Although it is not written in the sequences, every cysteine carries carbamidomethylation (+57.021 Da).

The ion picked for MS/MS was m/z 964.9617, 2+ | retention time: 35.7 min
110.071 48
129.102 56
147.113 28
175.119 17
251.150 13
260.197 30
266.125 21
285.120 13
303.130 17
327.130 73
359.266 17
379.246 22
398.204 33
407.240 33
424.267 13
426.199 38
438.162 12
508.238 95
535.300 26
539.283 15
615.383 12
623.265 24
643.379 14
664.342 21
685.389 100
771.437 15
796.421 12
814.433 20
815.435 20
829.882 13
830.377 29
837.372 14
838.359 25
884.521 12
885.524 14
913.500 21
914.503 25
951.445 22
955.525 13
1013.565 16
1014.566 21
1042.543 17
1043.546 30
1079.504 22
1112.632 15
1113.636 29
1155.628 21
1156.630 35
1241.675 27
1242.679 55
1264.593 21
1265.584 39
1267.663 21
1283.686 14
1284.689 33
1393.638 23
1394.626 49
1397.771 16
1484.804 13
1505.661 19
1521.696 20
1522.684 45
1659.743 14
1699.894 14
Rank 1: GVIHQEWQLSQN[Deamidated]AMMR, secure
PTMs: deamidation on N12
Precursor mass error: +2.9 ppm
Intensity explained: 36%
Bonds covered: 10 of 15
Precursor neutral mass: 1927.909 Da
Identified fragments: y1 = 175.12; y4 = 508.24; y5 = 623.27; y7 = 838.36; y8 = 951.45; y9 = 1079.50; y10 = 1265.58; y11 = 1394.63; y12 = 1522.68; y13 = 1659.74; y13^2 = 830.38; b4 = 407.24; b5 = 535.30; b6 = 664.34; y12-NH3 = 1505.66; a2 = 129.10; a4 = 379.25; immonium H = 110.07

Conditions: The biological material was derived from Prevotella intermedia ATCC 25611 = DSM 20706. Protease for the digest: trypsin. Acquisition instrument: Orbitrap Fusion Lumos.